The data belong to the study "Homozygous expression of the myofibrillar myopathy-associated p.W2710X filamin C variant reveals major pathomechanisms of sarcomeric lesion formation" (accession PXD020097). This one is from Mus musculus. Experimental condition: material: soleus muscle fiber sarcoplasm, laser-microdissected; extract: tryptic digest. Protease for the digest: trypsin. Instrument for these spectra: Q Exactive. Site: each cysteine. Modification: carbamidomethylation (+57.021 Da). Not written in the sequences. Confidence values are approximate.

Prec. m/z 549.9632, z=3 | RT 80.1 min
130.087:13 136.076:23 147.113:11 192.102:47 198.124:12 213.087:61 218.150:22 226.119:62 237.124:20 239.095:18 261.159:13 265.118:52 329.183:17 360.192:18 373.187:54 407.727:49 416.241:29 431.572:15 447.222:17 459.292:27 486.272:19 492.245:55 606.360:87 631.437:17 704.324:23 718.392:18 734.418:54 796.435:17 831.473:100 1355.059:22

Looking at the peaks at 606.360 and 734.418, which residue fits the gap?
With a residue mass of 128.059, glutamine (Q) matches the gap of 128.058.

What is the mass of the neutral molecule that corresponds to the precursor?
The calculation (m/z − 1.00728) × 3 returns 1646.868 Da.

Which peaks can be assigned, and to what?
- 147.11: y1
- 218.15: y2
- 459.29: y4
- 606.36: y5
- 734.42: y6
- 831.47: y7
- 416.24: y7++
- 265.12: b2
- 492.25: b4
- 704.32: b6
- 130.09: y1-NH3
- 329.18: y3-NH3
- 407.73: y7-NH3++
- 360.19: b3-H2O
- 237.12: a2
- 198.12: internal PQ-CO
- 213.09: internal PD
- 226.12: internal PQ
- 261.16: internal FL
- 373.19: internal PQF
- 486.27: internal LPQF
- 136.08: immonium Y

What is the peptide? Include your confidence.
YTLNPDLPQFLQAK
Match probability: 0.99
Other contenders: none

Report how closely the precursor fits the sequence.
Since the calculated m/z is 549.9629, the error works out to +0.6 ppm.